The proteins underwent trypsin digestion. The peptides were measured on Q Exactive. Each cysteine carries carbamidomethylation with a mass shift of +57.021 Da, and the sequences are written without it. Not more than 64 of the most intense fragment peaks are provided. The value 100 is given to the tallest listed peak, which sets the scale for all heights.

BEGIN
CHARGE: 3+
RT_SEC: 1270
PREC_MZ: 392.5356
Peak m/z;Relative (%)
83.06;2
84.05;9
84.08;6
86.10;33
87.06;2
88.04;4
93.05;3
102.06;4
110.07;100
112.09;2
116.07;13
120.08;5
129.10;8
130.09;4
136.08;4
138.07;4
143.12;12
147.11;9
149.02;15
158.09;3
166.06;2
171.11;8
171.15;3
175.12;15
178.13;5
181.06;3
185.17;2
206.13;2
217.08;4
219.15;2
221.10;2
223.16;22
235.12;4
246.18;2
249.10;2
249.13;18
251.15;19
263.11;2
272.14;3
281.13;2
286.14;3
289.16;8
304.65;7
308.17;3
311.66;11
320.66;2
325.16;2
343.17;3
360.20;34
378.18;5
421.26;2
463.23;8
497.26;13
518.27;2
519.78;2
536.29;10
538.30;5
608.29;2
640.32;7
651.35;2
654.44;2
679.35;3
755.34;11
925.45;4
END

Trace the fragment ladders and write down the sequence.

In neutral form, the 3+ precursor at m/z 392.5356 has a mass of 1174.585 Da.

The y-ion series, read from the C-terminus, with a start of 19.018 (water plus a proton):
y1 175.12: +156.10 = R
y2 289.16: +114.04 = N
y3 360.20: +71.04 = A
y4 497.26: +137.06 = H
y5 640.32: +143.06 = E(+14.02)
y6 755.34: +115.02 = D
y8 925.45: +170.11 = tentatively A + V, or G + L/I, order unknown
Subtract the last y ion from the whole peptide (MH+): 250.14 = tentatively H + L/I, order unknown

Start at 1.007 (a proton) and follow the b series from the N-terminus:
b2 251.15: +250.14 = tentatively H + L/I, order unknown
b3 308.17: +57.02 = G
b4 421.26: +113.09 = L/I
b5 536.29: +115.03 = D
b6 679.35: +143.06 = E(+14.02)

That gives <gap 250.14>GLDE[Methyl]HANR; these steps do not settle the rest. Each L may be isoleucine.

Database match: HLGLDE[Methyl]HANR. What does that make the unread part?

250.14: HL, 250.143 by calculation
Total: 1174.584 Da calculated, 1174.585 Da from the precursor.

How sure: 90%
Annotation: 86.10 imm. L/I, 87.06 imm. N, 88.04 imm. D, 110.07 imm. H, 112.09 imm. R-NH3, 143.12 LG-CO internal, 158.09 y1-NH3, 171.11 LG internal, 175.12 y1, 223.16 a2, 249.13 y4++, 251.15 b2, 263.11 E[Methyl]H-H2O internal, 272.14 y2-NH3, 281.13 E[Methyl]H internal, 286.14 GLD internal, 289.16 y2, 308.17 b3, 311.66 y5-H2O++, 320.66 y5++, 343.17 y3-NH3, 360.20 y3, 378.18 y6++, 421.26 b4, 463.23 y8++, 497.26 y4, 518.27 b5-H2O, 519.78 y9++, 536.29 b5, 640.32 y5, 651.35 a6, 679.35 b6, 755.34 y6, 925.45 y8